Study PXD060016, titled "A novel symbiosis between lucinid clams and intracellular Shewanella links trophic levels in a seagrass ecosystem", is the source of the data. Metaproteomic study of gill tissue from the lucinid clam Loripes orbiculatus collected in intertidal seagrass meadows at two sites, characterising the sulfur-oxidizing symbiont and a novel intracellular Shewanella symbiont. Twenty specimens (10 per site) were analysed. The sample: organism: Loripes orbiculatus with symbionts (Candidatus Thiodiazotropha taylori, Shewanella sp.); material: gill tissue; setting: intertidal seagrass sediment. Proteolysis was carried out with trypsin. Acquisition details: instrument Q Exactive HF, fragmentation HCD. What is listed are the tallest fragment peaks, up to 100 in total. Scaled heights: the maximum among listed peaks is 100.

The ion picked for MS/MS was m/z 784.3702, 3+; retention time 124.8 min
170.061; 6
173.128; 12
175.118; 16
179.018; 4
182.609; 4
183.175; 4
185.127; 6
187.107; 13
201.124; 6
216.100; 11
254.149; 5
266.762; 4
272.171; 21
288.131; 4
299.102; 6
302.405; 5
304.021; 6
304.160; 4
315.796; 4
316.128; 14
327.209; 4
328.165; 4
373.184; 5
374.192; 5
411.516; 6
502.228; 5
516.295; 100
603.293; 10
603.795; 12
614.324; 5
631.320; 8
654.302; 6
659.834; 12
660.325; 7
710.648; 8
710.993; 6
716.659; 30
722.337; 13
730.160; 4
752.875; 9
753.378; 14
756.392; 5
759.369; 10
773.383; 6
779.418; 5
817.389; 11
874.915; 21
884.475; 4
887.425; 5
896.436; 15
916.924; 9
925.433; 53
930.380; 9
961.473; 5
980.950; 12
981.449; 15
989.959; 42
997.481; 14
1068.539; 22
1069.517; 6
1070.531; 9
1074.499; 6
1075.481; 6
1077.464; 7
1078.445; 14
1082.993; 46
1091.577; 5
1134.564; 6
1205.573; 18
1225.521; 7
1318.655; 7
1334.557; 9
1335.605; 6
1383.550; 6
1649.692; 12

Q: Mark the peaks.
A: 175.118 y1 +R, 516.295 y4 +PML, 631.320 y5 +D, 759.369 y6 +Q, 896.436 y7 +H, 997.481 y8 +T, 1068.539 y9 +A, 1205.573 y10 +H, 603.293 y10++, 1318.655 y11 +L, 659.834 y11++, 752.875 y12++ +W, 817.389 y13++ +E, 874.915 y14++ +D, 925.433 y15++ +T, 989.959 y16++ +E, 1082.993 y17++ +W, 187.107 b2 +SV, 373.184 b3 +W, 502.228 b4 +E, 916.924 y15-NH3++, 980.950 y16-H2O++, 981.449 y16-NH3++, 288.131 WE-CO internal, 316.128 WE internal, 603.795 y10++ 13C, 753.378 y12++ 13C

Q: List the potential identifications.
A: SVWETDEWLHATHQDPMLR
Reliability: 0.99

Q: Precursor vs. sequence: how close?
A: The m/z should be 784.3673 in theory, so the error is +3.7 ppm.